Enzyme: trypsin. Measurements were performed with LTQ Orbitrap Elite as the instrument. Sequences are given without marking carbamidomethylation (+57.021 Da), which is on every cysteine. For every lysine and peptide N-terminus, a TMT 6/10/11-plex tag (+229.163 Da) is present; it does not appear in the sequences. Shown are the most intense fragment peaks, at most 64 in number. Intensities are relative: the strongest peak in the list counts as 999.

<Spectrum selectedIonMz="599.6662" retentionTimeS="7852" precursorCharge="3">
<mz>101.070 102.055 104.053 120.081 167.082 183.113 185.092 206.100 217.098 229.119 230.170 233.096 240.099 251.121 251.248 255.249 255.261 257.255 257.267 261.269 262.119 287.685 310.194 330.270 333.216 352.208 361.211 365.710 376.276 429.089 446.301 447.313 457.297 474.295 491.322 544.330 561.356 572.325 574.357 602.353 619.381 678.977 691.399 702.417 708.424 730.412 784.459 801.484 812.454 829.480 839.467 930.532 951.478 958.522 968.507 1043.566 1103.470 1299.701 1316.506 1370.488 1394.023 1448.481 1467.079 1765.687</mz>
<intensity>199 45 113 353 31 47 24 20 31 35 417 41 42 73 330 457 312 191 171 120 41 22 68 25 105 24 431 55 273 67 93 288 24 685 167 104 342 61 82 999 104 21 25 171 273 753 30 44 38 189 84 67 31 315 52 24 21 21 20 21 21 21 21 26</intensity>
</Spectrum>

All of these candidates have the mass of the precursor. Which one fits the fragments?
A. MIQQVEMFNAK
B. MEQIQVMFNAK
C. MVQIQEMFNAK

A
b and y ions matched: 12 for A, 7 for B and 9 for C.

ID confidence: 99%
Ion assignments: 376.276 y1, 447.313 y2, 561.356 y3, 708.424 y4, 839.467 y5, 968.507 y6, 361.211 b1, 474.295 b2, 602.353 b3, 730.412 b4, 829.480 b5, 958.522 b6, 544.330 y3-NH3, 691.399 y4-NH3, 951.478 y6-NH3, 812.454 b5-NH3, 333.216 a1, 446.301 a2, 574.357 a3, 702.417 a4, 801.484 a5, 930.532 a6, 229.119 VE internal, 262.119 FN internal, 101.070 Q immonium, 102.055 E immonium, 104.053 M immonium, 120.081 F immonium, 230.170 whole tag